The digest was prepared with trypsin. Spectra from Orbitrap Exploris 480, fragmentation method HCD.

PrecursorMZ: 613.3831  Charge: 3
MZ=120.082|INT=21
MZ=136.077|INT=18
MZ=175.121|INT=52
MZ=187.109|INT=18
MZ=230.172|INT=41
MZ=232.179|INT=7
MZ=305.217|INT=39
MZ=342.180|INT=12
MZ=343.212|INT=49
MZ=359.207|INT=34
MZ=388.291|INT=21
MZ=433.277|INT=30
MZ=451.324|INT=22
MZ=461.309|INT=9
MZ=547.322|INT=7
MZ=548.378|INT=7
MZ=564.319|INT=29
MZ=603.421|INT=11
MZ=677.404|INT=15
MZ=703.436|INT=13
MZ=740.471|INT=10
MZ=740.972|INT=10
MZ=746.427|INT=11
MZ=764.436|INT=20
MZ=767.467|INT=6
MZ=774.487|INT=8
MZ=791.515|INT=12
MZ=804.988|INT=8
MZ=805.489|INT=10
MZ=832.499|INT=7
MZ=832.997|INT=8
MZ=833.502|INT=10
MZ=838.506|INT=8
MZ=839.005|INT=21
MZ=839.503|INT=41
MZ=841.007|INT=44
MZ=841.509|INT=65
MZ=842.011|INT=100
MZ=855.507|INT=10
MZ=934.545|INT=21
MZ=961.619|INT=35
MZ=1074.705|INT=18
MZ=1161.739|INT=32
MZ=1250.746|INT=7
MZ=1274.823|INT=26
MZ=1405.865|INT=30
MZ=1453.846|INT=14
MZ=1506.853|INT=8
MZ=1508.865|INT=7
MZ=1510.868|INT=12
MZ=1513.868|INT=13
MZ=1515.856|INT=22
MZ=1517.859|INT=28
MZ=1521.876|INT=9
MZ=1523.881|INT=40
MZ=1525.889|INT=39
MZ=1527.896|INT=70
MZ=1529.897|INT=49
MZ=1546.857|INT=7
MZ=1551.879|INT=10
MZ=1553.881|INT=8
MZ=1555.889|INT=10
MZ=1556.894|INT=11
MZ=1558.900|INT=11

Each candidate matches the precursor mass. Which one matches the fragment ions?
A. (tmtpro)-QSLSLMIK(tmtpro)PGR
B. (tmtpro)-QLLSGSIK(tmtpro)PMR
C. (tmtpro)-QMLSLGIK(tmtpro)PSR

(tmtpro)-QMLSLGIK(tmtpro)PSR, labeled C. Matched b and y ions stand at 6 for A, 5 for B and 15 for C.

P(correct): 99%
Fragment matches:
y1 175.121
whole tag 305.217
y6 961.619
y3 359.207
y8 1161.739
b1 433.277
y10 1405.865
b2 564.319
y9 1274.823
b6 934.545
b4 764.436
y7 1074.705
b3 677.404
y10^2 703.436
y3-17 342.180
y4 791.515
int GIK(tmtpro) 603.421
b4-18 746.427
b8^2 isotope 740.972
b8^2 740.471
y4-17 774.487